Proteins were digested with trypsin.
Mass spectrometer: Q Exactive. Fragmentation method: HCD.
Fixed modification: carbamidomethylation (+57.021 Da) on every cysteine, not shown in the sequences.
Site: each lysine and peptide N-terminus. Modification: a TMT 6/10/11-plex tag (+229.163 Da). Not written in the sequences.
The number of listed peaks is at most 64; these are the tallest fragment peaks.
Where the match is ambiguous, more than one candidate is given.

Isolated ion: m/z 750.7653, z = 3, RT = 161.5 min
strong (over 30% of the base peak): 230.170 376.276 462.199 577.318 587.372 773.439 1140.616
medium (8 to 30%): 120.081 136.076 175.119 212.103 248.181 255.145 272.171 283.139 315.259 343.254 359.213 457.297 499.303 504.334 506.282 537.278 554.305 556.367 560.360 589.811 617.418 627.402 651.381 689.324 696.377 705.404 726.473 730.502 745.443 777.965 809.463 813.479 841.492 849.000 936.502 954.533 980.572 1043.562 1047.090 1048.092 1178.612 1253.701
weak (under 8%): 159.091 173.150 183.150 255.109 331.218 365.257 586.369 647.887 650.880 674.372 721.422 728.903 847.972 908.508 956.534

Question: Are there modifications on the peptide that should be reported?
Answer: None.

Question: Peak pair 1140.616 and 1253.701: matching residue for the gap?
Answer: The gap equals 113.085 and corresponds to leucine or isoleucine (L/I), which has a residue mass of 113.084.

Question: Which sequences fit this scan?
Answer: INVAVDRLPSFLAAPNAPR 99%

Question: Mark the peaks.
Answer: immonium F = 120.08 | y1 = 175.12 | whole tag = 230.17 | y2-NH3 = 255.15 | y2 = 272.17 | int(APN) = 283.14 | a1 = 315.26 | b1 = 343.25 | b2 = 457.30 | b7++ = 499.30 | y5-NH3 = 537.28 | y5 = 554.31 | b3 = 556.37 | b4 = 627.40 | b10++ = 647.89 | y7 = 696.38 | y13++ = 705.40 | b11++ = 721.42 | b5 = 726.47 | b12++ = 777.97 | y8 = 809.46 | b13++ = 813.48 | b6 = 841.49 | y16++ = 847.97 | b14++ = 849.00 | y9 = 956.53 | b7-NH3 = 980.57 | y10 = 1043.56 | y11 = 1140.62 | y12 = 1253.70